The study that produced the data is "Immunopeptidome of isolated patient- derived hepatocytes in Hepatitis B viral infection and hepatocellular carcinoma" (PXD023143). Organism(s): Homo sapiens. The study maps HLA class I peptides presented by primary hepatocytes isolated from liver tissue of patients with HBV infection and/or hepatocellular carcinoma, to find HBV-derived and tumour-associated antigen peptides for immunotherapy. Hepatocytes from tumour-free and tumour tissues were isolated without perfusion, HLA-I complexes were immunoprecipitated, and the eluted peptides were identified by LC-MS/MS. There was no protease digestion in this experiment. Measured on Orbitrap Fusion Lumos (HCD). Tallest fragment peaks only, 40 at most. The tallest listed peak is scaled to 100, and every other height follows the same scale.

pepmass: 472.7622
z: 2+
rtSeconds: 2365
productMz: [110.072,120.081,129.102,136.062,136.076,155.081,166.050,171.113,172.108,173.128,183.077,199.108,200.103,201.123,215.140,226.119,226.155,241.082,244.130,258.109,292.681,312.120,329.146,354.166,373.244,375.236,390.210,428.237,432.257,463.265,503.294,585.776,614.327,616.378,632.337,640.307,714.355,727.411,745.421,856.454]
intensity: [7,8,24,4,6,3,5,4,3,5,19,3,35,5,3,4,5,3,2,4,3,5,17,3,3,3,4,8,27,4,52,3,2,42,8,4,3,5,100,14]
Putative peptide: AQELAGSRI (99%)
Modifications: none; Formula: C39H69N13O14; Precursor mass error: +1.2 ppm; Bonds covered: 5 of 8; Protein match: Hydroxymethylglutaryl-CoA synthase, mitochondrial (HMGCS2, P54868); Taxon: Homo sapiens; Observed mass: 943.510 Da; Order not fixed by the main ion series: A1-Q2, S7-I9
Assigned peaks: 375.236 (y3); 432.257 (y4); 503.294 (y5); 616.378 (y6); 745.421 (y7); 200.103 (b2); 329.146 (b3); 727.411 (y7-H2O); 856.454 (y8-NH3); 428.237 (y8-H2O++); 183.077 (b2-NH3); 312.120 (b3-NH3); 172.108 (a2); 258.109 (internal-QE)